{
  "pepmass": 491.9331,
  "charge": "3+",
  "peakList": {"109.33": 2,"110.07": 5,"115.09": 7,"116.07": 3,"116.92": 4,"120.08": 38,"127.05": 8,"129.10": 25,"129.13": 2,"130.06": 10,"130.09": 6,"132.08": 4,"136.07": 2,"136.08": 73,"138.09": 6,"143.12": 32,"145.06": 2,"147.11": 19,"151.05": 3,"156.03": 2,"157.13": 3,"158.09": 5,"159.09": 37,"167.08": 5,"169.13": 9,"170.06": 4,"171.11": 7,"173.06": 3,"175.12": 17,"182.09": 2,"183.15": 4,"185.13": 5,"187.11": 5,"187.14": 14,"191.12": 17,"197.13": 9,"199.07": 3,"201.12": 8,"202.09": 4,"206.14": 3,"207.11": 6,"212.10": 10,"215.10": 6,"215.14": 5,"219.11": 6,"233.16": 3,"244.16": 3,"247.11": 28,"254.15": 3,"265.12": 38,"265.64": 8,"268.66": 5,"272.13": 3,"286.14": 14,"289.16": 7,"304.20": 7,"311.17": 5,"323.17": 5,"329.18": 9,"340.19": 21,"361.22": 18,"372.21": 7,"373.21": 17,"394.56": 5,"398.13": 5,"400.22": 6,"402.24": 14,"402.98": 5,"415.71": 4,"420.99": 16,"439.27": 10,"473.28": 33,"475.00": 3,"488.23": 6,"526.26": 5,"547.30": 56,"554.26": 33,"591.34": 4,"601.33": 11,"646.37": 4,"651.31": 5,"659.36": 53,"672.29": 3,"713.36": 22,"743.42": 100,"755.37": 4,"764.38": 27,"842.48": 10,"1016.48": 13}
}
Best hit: EYPNKVPVWSVR 99%
PTMs: none
Molecular formula: C69H104N18O18
Theoretical neutral mass: 1472.7776 Da
Precursor mass error: -0.1 ppm
Explained intensity: 39%
Bonds covered: 7 of 11
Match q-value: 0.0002
Protein match: Uncharacterized protein (SAMN05444388_10735, A0A1M5QID9)
Measured neutral mass: 1472.777 Da
Stretches of unproven order: E1-Y2, P3-K5, S10-V11
Explained peaks: y1 175.12 | y3 361.22 | y4 547.30 | y5 646.37 | y6 743.42 | y6++ 372.21 | y7 842.48 | y10++ 591.34 | y10+++ 394.56 | y1-NH3 158.09 | y4-NH3++ 265.64 | b6-H2O 713.36 | a2 265.12 | PNK internal 340.19 | PNKV internal 439.27 | imm Y 136.08 | imm W 159.09

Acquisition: Organism of origin: Flavobacterium johnsoniae. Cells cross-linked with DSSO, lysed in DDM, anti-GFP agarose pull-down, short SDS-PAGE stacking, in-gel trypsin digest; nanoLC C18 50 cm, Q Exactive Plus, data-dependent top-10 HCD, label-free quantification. Sample details: strain: CJ1827 (streptomycin-resistant derivative of ATCC 17061); material: cell lysate; medium: Casitone Yeast Extract (CYE); extract: anti-GFP co-immunoprecipitation after DSSO cross-linking. The digesting enzyme was trypsin. MS used: Q Exactive Plus. Peaks come from MaxQuant's processed lists, in which most multiply charged fragments are given as 1+.